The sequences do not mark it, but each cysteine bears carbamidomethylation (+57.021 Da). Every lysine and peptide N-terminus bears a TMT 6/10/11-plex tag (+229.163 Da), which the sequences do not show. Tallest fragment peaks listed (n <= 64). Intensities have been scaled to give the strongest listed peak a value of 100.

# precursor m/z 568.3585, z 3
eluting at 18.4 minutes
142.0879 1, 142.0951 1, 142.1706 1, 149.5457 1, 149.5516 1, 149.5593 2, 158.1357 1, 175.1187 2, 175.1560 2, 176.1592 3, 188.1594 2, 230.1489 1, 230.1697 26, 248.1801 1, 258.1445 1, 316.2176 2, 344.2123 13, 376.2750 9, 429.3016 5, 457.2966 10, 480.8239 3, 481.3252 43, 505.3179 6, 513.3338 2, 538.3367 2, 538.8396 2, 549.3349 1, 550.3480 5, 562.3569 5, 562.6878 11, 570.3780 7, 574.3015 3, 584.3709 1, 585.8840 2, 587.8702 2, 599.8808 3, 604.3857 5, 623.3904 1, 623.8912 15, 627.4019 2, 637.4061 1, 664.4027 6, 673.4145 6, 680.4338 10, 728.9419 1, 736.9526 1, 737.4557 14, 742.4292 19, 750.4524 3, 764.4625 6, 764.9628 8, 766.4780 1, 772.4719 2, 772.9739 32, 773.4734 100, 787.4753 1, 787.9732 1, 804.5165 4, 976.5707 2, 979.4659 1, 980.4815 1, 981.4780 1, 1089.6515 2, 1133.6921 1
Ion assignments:
mz,ion
376.2750,y(1) +K
505.3179,y(2) +E
604.3857,y(3) +V
481.3252,y(4)(2+) +K
538.8396,y(5)(2+) +D
1133.6921,y(6) +G
623.8912,y(7)(2+) +L
680.4338,y(8)(2+) +I
344.2123,b(1) +N
457.2966,b(2) +I
570.3780,b(3) +L
627.4019,b(4) +G
742.4292,b(5) +D
550.3480,b(6)(2+) +K
599.8808,b(7)(2+) +V
664.4027,b(8)(2+) +E
316.2176,a(1)
429.3016,a(2)
562.3569,p-H2O(3+)
562.6878,p-NH3(3+)
230.1697,intact tag
Best candidate: NILGDKVEK (0.99)
Elemental formula: C68[13C]12H138N15[15N]3O21
Monoisotopic mass: 1702.0598 Da
Mass error: -3.6 ppm
Intensity explained: 47%
Cleavages seen: 8 of 8
From protein: Heat shock protein hsp90-like protein (CTHT_0068330, G0SH15)
Species: Chaetomium thermophilum
Neutral mass: 1702.054 Da

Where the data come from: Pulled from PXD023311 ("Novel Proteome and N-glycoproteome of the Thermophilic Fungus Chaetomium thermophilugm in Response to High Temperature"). Derived from Thermochaetoides thermophila. Conditions of this sample: strain: CGMCC 3.17990; material: mycelium; medium: CCM medium; time: 3 days growth; temperature: 30, 50 and 55 °C mixed in one TMT set; fraction: 11. The peptides come from proteins digested with trypsin. Tandem mass spectra were obtained on Q Exactive Plus by means of HCD fragmentation.